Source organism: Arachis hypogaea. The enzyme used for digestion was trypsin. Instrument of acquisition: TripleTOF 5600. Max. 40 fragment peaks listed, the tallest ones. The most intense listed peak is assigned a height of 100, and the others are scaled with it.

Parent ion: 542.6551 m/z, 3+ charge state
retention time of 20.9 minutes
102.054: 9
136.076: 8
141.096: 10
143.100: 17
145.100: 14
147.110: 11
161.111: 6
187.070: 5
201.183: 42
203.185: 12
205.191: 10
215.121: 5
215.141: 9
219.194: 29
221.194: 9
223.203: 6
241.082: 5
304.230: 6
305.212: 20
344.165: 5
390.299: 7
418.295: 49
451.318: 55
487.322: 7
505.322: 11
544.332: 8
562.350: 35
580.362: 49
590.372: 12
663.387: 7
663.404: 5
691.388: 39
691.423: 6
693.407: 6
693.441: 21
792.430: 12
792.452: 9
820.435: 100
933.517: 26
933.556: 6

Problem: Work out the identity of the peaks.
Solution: E immonium = 102.054, internal-GE = 187.070, tag ion = 305.212, a1 = 390.299, b1 = 418.295, y1 = 451.318, b2-H2O = 487.322, b2 = 505.322, b3-H2O = 544.332, b3 = 562.350, y2 = 580.362, b4 = 691.388, y3 = 693.441, b5 = 820.435, b6 = 933.517

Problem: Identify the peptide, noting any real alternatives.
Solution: (itraq8)-LSGEELLEK(itraq8) 0.99

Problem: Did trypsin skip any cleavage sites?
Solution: Count: 0.

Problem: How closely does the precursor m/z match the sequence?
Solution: Calc. m/z 542.6572, error -3.8 ppm.